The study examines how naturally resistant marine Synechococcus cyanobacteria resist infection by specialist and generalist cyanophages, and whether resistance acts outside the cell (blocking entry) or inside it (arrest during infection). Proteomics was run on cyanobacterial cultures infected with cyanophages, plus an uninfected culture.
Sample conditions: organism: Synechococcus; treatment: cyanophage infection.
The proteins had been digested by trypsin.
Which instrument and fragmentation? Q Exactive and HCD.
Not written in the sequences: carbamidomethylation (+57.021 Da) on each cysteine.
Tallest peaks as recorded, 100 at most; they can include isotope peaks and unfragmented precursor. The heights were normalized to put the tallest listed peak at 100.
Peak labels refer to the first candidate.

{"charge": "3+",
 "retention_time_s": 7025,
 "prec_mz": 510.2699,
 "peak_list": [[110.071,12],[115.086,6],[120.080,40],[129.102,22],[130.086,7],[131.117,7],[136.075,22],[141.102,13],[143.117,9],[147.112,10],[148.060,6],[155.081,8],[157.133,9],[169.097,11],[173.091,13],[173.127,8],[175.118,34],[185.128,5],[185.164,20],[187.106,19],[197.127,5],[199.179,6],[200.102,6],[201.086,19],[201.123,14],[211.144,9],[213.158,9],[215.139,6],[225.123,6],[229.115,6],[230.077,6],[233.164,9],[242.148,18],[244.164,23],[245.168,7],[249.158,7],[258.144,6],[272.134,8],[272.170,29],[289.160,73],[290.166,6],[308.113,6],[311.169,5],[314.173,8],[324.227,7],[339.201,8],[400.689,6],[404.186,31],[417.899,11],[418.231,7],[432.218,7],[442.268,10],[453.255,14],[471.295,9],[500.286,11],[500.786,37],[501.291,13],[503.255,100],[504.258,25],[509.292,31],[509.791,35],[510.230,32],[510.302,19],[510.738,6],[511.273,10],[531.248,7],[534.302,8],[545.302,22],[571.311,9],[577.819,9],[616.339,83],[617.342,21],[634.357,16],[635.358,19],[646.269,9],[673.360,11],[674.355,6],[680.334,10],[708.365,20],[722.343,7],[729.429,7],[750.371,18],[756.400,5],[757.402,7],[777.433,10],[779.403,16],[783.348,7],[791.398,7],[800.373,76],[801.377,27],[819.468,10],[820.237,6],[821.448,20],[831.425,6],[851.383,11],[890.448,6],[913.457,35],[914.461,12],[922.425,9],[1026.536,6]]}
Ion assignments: 175.118 -> y1+ +R | 289.160 -> y2+ +N | 404.186 -> y3+ +D | 503.255 -> y4+ +V | 616.339 -> y5+ +I | 729.429 -> y6+ +L | 258.144 -> b2+ +KE | 442.268 -> b4+ +AI | 571.311 -> b5+ +E | 800.373 -> b7+ +ND | 400.689 -> b7++ | 913.457 -> b8+ +L | 1026.536 -> b9+ +I | 272.134 -> y2-NH3+ | 311.169 -> b3-H2O+ | 783.348 -> b7-NH3+ | 290.166 -> y2+ iso1 | 504.258 -> y4+ iso1 | 617.342 -> y5+ iso1 | 801.377 -> b7+ iso1 | 914.461 -> b8+ iso1
Best match: KEAIENDLIVDNR - toss-up, 50%; KEALENDLIVDNR - toss-up, 50%
These differ only by I and L, which have the same mass.